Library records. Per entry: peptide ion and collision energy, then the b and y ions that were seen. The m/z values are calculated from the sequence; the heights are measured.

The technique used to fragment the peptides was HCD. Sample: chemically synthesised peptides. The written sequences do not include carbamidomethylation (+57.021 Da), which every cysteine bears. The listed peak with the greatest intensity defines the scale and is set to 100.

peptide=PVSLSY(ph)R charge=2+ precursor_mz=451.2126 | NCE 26
[705.297]=100[y5] [197.128]=26[b2] [804.365]=21[y6] [505.181]=10[y3] [618.265]=9[y4]
[284.160]=6[b3] [175.119]=2[y1] [418.149]=2[y2]

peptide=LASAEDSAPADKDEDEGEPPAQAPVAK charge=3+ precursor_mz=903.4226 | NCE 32
[878.509]=100[y9] [439.758]=91[y9^2] [414.271]=37[y4] [781.457]=27[y8] [982.466]=22[y19^2]
[391.232]=17[y8^2] [185.128]=14[b2] [218.150]=13[y2] [485.308]=13[y5] [1064.573]=10[y11]
[147.113]=9[y1] [684.404]=9[y7] [1061.500]=9[y21^2] [272.160]=8[b3] [1262.570]=8[y25^2]
[613.367]=5[y6] [745.336]=5[b8] [1017.984]=5[y20^2] [1183.535]=5[y23^2] [343.198]=4[b4]
[587.267]=4[b6] [674.299]=4[b7] [1400.618]=4[b14]

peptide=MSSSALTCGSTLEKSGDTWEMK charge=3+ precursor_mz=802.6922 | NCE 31
[915.406]=100[y16^2] [971.948]=51[y17^2] [864.882]=43[y15^2] [1094.498]=36[y20^2] [147.113]=34[y1]
[219.080]=34[b2] [278.153]=30[y2] [1007.466]=29[y18^2] [953.403]=28[y8] [1138.015]=24[y21^2]
[784.867]=23[y14^2] [694.323]=22[y5] [1050.982]=22[y19^2] [1081.498]=17[y9] [1210.541]=16[y10]
[866.371]=15[y7] [1323.625]=12[y11] [593.275]=8[y4] [1568.726]=8[y14] [407.196]=7[y3]
[1424.673]=7[y12] [907.401]=6[b18^2] [712.840]=5[y12^2] [756.356]=5[y13^2] [856.877]=5[b17^2]

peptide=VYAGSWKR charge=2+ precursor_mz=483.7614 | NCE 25
[704.384]=100[y6] [434.227]=38[y7^2] [263.139]=29[b2] [633.347]=26[y5] [352.696]=22[y6^2]
[867.447]=18[y7] [334.176]=6[b3] [175.119]=4[y1] [489.293]=3[y3] [576.325]=3[y4]
[317.177]=2[y5^2]

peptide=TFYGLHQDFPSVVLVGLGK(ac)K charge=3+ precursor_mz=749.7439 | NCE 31
[544.345]=100[y5] [643.414]=74[y6] [1109.505]=66[b9] [756.498]=61[y7] [855.566]=42[y8]
[374.240]=34[y3] [962.437]=24[b8] [147.113]=19[y1] [487.324]=19[y4] [1392.658]=17[b12]
[249.123]=15[b2] [647.299]=15[b11^2] [317.218]=11[y2] [696.833]=11[b12^2] [746.367]=10[b13^2]
[1491.727]=10[b13] [1293.590]=9[b11] [1041.667]=6[y10] [1000.054]=5[y18^2] [1138.719]=5[y11]
[847.410]=4[b7] [918.523]=4[y17^2] [954.635]=4[y9]

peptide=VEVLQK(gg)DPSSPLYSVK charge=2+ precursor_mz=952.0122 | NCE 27
[977.530]=100[y9] [1092.557]=62[y10] [328.187]=43[b3] [1334.695]=35[y11] [229.118]=34[b2]
[706.413]=28[y6] [926.494]=25[b7] [788.422]=22[y13^2] [333.213]=18[y3] [811.467]=18[b6]
[441.271]=14[b4] [837.957]=14[y14^2] [731.880]=13[y12^2] [1462.754]=12[y12] [793.445]=11[y7]
[496.277]=10[y4] [569.329]=10[b5] [147.113]=7[y1] [599.309]=7[b10^2] [246.181]=6[y2]
[667.851]=6[y11^2] [1197.611]=6[b10] [1575.838]=6[y13] [880.477]=4[y8] [1407.748]=3[b12]
[1570.811]=3[b13] [829.425]=2[b14^2]